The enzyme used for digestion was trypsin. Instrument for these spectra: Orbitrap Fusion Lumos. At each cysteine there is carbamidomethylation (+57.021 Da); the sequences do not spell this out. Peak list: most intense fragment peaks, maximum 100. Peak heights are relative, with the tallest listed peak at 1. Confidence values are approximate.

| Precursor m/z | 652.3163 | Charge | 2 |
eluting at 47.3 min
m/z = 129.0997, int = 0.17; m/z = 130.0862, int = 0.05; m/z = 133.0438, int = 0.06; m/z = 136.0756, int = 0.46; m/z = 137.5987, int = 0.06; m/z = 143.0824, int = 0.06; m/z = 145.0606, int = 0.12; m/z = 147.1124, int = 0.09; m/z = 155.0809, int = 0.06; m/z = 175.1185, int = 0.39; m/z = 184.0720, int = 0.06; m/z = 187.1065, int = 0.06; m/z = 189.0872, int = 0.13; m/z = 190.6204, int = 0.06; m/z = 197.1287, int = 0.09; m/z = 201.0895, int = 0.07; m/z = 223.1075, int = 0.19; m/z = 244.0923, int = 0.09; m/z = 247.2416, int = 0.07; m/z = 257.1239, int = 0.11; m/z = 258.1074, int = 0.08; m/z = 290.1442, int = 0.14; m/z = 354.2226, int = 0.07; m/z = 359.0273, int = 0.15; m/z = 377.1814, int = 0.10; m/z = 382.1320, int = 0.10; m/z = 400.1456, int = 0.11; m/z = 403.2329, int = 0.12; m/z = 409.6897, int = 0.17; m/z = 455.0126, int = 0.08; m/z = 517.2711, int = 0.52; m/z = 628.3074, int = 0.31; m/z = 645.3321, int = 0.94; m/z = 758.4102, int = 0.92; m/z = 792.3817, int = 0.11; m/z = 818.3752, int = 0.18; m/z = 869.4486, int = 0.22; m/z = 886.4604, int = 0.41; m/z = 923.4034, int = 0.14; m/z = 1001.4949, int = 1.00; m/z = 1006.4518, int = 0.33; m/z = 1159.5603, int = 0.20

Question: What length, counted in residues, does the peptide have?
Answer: It contains 12 residues.

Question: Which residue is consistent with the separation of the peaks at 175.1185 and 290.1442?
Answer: A residue mass of 115.0269, that of aspartate (D), matches the observed gap of 115.0257.

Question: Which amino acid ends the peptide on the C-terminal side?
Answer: R = arginine.

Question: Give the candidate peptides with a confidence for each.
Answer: GSGTDQIQNLDR
Probability: 99%
Alternative assignments: none

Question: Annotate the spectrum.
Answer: 175.1185 (y1) | 290.1442 (y2) | 403.2329 (y3) | 517.2711 (y4) | 645.3321 (y5) | 758.4102 (y6) | 886.4604 (y7) | 1001.4949 (y8) | 1159.5603 (y10) | 145.0606 (b2) | 628.3074 (y5-NH3) | 869.4486 (y7-NH3) | 184.0720 (b3-H2O) | 400.1456 (b5-H2O) | 244.0923 (DQ internal)

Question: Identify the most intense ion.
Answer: Assignment for m/z 1001.4949: y8, i.e. the last 8 residues (DQIQNLDR), charge 1+.

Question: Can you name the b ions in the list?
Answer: b2.

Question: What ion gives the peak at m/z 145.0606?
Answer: m/z 145.0606 is labelled b2, which refers to the first 2 residues (GS), charge 1+.

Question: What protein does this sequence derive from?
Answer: EGF-like domain-containing protein (g.39081, A0A1B6EMH5, Cuerna arida), residues 232 to 243.